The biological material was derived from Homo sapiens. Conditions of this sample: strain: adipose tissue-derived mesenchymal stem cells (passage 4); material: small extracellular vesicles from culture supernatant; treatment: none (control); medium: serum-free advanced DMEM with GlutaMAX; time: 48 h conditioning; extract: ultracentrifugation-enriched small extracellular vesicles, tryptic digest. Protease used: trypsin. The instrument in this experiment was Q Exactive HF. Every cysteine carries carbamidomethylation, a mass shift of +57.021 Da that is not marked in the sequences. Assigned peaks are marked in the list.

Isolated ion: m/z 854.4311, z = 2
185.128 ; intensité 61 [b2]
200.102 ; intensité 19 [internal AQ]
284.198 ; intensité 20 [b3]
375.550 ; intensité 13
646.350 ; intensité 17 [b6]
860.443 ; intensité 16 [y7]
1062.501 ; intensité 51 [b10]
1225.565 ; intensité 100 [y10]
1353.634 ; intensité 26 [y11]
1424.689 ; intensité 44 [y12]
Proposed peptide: IAVAQYSDDVKVES[Formyl]R, probability 60%; IAVAQYSDDVK[Formyl]VESR, probability 30%
The site of the modification is ambiguous.
Source protein: Collagen alpha-3(VI) chain (COL6A3, P12111); Location: 875-889; Precursor neutral mass: 1706.848 Da